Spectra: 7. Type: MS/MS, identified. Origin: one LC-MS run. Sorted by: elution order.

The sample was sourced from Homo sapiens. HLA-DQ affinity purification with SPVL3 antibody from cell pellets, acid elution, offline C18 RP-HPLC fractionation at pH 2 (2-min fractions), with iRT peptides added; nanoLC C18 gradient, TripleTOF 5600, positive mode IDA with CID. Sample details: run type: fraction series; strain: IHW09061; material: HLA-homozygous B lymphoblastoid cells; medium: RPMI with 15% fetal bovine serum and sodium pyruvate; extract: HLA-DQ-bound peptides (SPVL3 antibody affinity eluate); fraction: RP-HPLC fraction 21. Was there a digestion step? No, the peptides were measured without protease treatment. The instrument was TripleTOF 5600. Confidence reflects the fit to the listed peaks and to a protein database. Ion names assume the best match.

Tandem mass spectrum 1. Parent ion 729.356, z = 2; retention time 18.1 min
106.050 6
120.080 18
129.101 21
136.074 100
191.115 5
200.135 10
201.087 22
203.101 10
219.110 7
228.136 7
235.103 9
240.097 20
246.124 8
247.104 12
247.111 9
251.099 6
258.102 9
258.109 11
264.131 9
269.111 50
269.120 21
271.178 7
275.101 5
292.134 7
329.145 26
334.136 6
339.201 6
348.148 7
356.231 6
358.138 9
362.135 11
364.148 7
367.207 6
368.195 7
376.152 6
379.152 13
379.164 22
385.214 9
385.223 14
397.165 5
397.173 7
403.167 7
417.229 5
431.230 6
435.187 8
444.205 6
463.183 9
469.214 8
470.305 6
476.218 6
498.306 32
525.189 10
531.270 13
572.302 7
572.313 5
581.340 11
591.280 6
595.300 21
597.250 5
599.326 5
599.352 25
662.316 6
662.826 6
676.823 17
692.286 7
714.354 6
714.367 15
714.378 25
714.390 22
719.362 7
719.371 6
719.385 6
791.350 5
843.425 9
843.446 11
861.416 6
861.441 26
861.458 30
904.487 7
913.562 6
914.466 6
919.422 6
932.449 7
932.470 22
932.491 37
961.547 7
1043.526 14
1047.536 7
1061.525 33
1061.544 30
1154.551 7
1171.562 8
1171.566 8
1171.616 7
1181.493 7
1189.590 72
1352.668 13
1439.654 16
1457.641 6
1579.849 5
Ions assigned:
| m/z | ion |
|---|---|
| 106.050 | y1 +S |
| 269.111 | y2 +Y |
| 397.173 | y3 +Q |
| 597.250 | y5 +AE |
| 271.178 | b3 +AAK |
| 385.223 | b4 +N |
| 498.306 | b5 +L |
| 599.352 | b6 +T |
| 714.378 | b7 +D |
| 861.441 | b8 +F |
| 431.230 | b8²⁺ |
| 932.491 | b9 +A |
| 1061.525 | b10 +E |
| 531.270 | b10²⁺ |
| 1189.590 | b11 +Q |
| 595.300 | b11²⁺ |
| 1352.668 | b12 +Y |
| 676.823 | b12²⁺ |
| 251.099 | y2-H2O |
| 379.164 | y3-H2O |
| 367.207 | b4-H2O |
| 368.195 | b4-NH3 |
| 581.340 | b6-H2O |
| 843.446 | b8-H2O |
| 914.466 | b9-H2O |
| 1043.526 | b10-H2O |
| 1171.566 | b11-H2O |
| 470.305 | a5 |
| 904.487 | a9 |
| 191.115 | internal FA-CO |
| 201.087 | internal AE |
| 219.110 | internal FA |
| 228.136 | internal NL |
| 240.097 | internal EQ-H2O |
| 258.109 | internal EQ |
| 264.131 | internal QY-CO |
| 292.134 | internal QY |
| 329.145 | internal AEQ |
| 334.136 | internal DFA |
| 356.231 | internal KNL |
| 364.148 | internal TDF |
| 435.187 | internal TDFA |
| 444.205 | internal NLTD |
| 463.183 | internal DFAE |
| 476.218 | internal FAEQ |
| 120.080 | F immonium |
| 136.074 | Y immonium |
Best hit: AAKNLTDFAEQYS
Probability: 0.99
Mods: none | Formula: C64H96N16O23 | Explained intensity: 61% | From protein: Apolipoprotein B-100 (APOB, P04114) | Observed mass: 1456.697 Da

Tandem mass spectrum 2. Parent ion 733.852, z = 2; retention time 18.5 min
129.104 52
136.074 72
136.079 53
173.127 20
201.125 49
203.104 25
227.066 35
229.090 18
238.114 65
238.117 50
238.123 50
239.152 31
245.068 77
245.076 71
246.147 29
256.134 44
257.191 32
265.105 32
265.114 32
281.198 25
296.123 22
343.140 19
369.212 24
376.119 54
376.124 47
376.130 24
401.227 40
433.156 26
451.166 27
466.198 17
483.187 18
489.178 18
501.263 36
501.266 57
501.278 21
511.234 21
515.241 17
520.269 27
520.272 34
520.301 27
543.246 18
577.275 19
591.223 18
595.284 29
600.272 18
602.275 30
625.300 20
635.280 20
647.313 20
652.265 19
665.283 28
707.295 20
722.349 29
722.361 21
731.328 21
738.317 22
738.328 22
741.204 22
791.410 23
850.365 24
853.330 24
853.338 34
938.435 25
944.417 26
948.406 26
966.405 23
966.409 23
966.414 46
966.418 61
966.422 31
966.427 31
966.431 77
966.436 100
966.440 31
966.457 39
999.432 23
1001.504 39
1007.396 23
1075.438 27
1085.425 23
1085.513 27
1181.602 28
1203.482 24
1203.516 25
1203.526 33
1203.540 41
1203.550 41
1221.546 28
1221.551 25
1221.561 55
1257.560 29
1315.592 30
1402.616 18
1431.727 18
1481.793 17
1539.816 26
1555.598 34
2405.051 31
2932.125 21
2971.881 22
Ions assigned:
| m/z | ion |
|---|---|
| 246.147 | y2 +IN |
| 501.266 | y5 +PAS |
| 245.076 | b2 +DE |
| 376.119 | b3 +M |
| 738.317 | b6 +AKY |
| 853.338 | b7 +D |
| 966.422 | b8 +L |
| 1221.546 | b11 +PAS |
| 227.066 | b2-H2O |
| 948.406 | b8-H2O |
| 1203.540 | b11-H2O |
| 602.275 | b11-H2O²⁺ |
| 938.435 | a8 |
| 136.074 | Y immonium |
Best hit: DEMAKYDLPASIN
Probability: 0.99
Mods: none | Formula: C63H99N15O23S | Explained intensity: 17% | From protein: Lysosomal acid lipase/cholesteryl ester hydrolase (LIPA, P38571) | Observed mass: 1465.689 Da

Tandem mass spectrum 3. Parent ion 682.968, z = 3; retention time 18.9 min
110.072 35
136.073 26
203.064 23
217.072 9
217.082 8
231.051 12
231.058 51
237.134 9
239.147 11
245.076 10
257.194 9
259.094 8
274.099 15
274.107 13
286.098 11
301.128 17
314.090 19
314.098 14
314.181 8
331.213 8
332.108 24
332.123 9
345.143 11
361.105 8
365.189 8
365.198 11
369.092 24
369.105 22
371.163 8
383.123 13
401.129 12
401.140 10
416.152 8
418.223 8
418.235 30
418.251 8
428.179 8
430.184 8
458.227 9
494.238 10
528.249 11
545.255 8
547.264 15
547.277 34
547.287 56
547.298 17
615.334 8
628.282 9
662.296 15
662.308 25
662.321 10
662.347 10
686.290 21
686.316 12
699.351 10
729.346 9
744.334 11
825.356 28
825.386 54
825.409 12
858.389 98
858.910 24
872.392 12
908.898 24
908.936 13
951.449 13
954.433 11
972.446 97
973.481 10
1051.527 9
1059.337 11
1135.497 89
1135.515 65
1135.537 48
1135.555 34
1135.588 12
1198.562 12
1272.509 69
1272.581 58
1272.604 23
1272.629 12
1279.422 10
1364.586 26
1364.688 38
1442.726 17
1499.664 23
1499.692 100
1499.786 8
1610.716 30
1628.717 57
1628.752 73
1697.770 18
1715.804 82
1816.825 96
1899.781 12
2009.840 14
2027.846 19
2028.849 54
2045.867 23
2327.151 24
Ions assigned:
| m/z | ion |
|---|---|
| 331.213 | y3 +GVR |
| 418.235 | y4 +S |
| 547.287 | y5 +E |
| 662.308 | y6 +D |
| 825.386 | y7 +Y |
| 972.446 | y8 +F |
| 1135.497 | y9 +Y |
| 1272.581 | y10 +H |
| 686.316 | y11²⁺ +V |
| 1442.726 | y12 +A |
| 1499.692 | y13 +G |
| 1628.717 | y14 +E |
| 1715.804 | y15 +S |
| 858.389 | y15²⁺ |
| 1816.825 | y16 +T |
| 908.898 | y16²⁺ |
| 231.058 | b2 +DD |
| 332.108 | b3 +T |
| 314.181 | y3-NH3 |
| 954.433 | y8-H2O |
| 628.282 | y10-NH3²⁺ |
| 1610.716 | y14-H2O |
| 1697.770 | y15-H2O |
| 314.098 | b3-H2O |
| 401.129 | b4-H2O |
| 203.064 | a2 |
| 217.082 | internal DT |
| 237.134 | internal VH |
| 245.076 | internal DE |
| 274.107 | internal SEG |
| 301.128 | internal HY |
| 345.143 | internal SEGA |
| 365.198 | internal GAVH |
| 547.264 | internal VHYF |
| 110.072 | H immonium |
| 136.073 | Y immonium |
Best hit: DDTSEGAVHYFYDESGVR
Probability: 0.99
Mods: none | Formula: C88H123N23O34 | Explained intensity: 52% | From protein: Pecanex-like protein 3 (PCNX3, Q9H6A9) | Observed mass: 2045.882 Da

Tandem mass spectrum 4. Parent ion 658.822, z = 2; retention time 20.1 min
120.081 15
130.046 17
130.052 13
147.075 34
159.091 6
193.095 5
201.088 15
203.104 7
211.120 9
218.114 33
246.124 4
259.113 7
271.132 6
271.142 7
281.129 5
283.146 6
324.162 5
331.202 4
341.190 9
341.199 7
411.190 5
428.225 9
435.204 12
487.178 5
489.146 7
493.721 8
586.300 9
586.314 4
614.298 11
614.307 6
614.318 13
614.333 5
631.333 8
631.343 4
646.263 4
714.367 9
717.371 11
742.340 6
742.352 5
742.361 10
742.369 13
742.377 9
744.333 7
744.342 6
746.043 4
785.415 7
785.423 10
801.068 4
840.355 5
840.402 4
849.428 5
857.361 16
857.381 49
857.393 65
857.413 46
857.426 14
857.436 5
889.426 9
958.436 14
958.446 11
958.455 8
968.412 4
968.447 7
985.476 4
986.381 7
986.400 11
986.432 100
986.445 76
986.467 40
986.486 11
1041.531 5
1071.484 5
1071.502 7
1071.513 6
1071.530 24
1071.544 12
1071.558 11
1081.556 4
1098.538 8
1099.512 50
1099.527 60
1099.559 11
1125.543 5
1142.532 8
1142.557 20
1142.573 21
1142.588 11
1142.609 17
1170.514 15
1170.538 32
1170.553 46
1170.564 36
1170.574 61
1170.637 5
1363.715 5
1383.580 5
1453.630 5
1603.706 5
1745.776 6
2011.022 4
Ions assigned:
| m/z | ion |
|---|---|
| 147.075 | y1 +Q |
| 218.114 | y2 +A |
| 331.202 | y3 +L |
| 889.426 | y7 |
| 341.190 | b3 +[Acetyl]-AAR |
| 428.225 | b4 +S |
| 614.307 | b5 +W |
| 742.361 | b6 +Q |
| 857.393 | b7 +D |
| 986.432 | b8 +E |
| 493.721 | b8²⁺ |
| 1099.512 | b9 +L |
| 1170.553 | b10 +A |
| 130.052 | y1-NH3 |
| 201.088 | y2-NH3 |
| 958.436 | y8-H2O |
| 324.162 | b3-NH3 |
| 411.190 | b4-NH3 |
| 840.355 | b7-NH3 |
| 968.412 | b8-H2O |
| 586.314 | a5 |
| 714.367 | a6 |
| 1071.513 | a9 |
| 1142.557 | a10 |
| 159.091 | W immonium |
Best hit: [Acetyl]-AARSWQDELAQ
Probability: 0.99
Mods: acetylation on the N-terminus | Formula: C56H85N17O20 | Explained intensity: 34% | From protein: Protein LYRIC (MTDH, Q86UE4) | Observed mass: 1315.629 Da

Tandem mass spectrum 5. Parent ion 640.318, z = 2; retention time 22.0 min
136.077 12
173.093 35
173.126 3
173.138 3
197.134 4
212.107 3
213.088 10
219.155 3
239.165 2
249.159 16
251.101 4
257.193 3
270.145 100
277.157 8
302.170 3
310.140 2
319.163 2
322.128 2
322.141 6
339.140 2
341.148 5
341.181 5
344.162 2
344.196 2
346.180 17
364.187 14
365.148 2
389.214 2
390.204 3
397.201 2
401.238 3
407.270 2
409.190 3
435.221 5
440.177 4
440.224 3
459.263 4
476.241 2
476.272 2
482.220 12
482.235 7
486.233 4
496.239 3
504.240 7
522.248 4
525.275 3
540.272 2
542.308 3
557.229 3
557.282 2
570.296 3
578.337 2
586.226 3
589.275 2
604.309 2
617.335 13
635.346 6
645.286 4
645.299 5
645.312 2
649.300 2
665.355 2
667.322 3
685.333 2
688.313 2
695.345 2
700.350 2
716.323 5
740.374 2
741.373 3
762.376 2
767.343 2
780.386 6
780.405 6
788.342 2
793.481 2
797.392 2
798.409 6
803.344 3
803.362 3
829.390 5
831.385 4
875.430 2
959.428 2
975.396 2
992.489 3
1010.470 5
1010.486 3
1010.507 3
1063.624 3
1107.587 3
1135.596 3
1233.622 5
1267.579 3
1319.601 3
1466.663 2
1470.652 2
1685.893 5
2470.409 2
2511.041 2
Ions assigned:
| m/z | ion |
|---|---|
| 173.093 | y2 +PG |
| 270.145 | y3 +P |
| 482.220 | y5 +PD |
| 645.286 | y6 +Y |
| 803.362 | y8 +TG |
| 277.157 | b2 +LY |
| 364.187 | b3 +S |
| 578.337 | b5 +IT |
| 635.346 | b6 +G |
| 798.409 | b7 +Y |
| 1010.486 | b9 +PD |
| 346.180 | b3-H2O |
| 459.263 | b4-H2O |
| 617.335 | b6-H2O |
| 780.386 | b7-H2O |
| 992.489 | b9-H2O |
| 249.159 | a2 |
| 213.088 | internal PD |
| 251.101 | internal YS |
| 302.170 | internal SIT |
| 310.140 | internal PDP |
| 322.141 | internal TGY |
| 435.221 | internal ITGY |
| 136.077 | Y immonium |
Best hit: LYSITGYPDPPG
Probability: 0.99
Mods: none | Formula: C60H86N12O19 | Explained intensity: 56% | From protein: C-type lectin domain family 17, member A (CLEC17A, Q6ZS10) | Observed mass: 1278.621 Da

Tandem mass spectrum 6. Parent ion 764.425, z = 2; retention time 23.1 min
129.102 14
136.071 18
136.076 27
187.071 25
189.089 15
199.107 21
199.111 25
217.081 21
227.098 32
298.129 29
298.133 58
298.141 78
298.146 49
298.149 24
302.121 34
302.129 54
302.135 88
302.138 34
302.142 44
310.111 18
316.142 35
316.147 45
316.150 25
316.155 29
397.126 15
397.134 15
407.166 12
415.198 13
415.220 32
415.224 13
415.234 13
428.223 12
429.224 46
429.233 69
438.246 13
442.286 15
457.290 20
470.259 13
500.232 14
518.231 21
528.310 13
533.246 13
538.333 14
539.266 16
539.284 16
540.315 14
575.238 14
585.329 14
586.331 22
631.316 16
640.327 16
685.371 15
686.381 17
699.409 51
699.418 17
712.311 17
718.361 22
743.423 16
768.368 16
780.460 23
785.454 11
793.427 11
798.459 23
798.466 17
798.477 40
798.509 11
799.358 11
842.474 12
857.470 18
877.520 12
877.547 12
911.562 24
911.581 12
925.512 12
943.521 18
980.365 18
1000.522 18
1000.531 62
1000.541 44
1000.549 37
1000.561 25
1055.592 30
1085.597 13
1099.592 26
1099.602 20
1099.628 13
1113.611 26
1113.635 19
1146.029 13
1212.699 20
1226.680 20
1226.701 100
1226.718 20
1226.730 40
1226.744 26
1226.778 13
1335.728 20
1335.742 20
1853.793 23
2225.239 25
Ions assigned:
| m/z | ion |
|---|---|
| 302.135 | y3 +PEG |
| 415.220 | y4 +L |
| 743.423 | y7 +KAE |
| 842.474 | y8 +V |
| 943.521 | y9 +T |
| 1000.531 | y10 +G |
| 1099.602 | y11 +V |
| 1212.699 | y12 +I |
| 217.081 | b2 +DT |
| 316.150 | b3 +V |
| 429.233 | b4 +I |
| 528.310 | b5 +V |
| 585.329 | b6 +G |
| 686.381 | b7 +T |
| 785.454 | b8 +V |
| 1113.611 | b11 +KAE |
| 1226.701 | b12 +L |
| 187.071 | y2-H2O |
| 925.512 | y9-H2O |
| 298.141 | b3-H2O |
| 718.361 | b14-NH3²⁺ |
| 189.089 | a2 |
Best hit: DTVIVGTVKAELPEG
Probability: 0.99
Mods: none | Formula: C67H114N16O24 | Explained intensity: 29% | From protein: Tumor necrosis factor receptor superfamily member 8 (TNFRSF8, P28908) | Observed mass: 1526.835 Da

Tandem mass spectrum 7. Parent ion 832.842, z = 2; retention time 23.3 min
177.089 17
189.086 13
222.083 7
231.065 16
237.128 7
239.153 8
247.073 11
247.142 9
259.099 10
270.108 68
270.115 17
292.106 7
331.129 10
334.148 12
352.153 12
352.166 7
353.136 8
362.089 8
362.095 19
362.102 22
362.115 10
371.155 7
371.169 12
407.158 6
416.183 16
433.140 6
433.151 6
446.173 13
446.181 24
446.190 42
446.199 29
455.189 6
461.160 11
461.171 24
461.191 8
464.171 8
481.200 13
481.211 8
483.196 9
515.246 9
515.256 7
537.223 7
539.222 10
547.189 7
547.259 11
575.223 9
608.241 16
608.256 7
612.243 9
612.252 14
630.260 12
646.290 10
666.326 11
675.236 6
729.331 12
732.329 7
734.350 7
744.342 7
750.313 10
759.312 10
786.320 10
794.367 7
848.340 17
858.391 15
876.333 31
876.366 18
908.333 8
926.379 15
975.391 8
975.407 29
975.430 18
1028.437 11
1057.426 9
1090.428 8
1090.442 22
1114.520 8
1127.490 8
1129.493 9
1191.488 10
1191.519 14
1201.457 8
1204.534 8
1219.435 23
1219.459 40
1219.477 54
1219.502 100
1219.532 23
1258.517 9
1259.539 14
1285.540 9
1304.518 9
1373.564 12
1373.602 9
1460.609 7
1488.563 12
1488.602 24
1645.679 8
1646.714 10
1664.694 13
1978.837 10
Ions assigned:
| m/z | ion |
|---|---|
| 177.089 | y2 +TG |
| 292.106 | y3 +D |
| 446.190 | y5 +PG |
| 575.223 | y6 +E |
| 926.379 | y9 +HVD |
| 1057.426 | y10 +M |
| 1204.534 | y11 +F |
| 231.065 | b2 +DD |
| 362.102 | b3 +M |
| 461.171 | b4 +V |
| 608.241 | b5 +F |
| 876.333 | b7 +MH |
| 975.407 | b8 +V |
| 1090.428 | b9 +D |
| 1219.477 | b10 +E |
| 1373.564 | b12 +PG |
| 1488.563 | b13 +D |
| 331.129 | y4-H2O |
| 1285.540 | y12-H2O |
| 1201.457 | b10-H2O |
| 786.320 | b14-H2O²⁺ |
| 848.340 | a7 |
| 1191.488 | a10 |
| 270.108 | internal PGD |
| 352.166 | internal HVD |
| 371.155 | internal PGDT |
| 481.200 | internal HVDE |
| 483.196 | internal MHVD |
| 515.246 | internal VFMH |
Best hit: DDMVFMHVDEPGDTG
Probability: 0.99
Mods: none | Formula: C69H101N17O27S2 | Explained intensity: 36% | From protein: Sortilin (SORT1, Q99523) | Observed mass: 1663.669 Da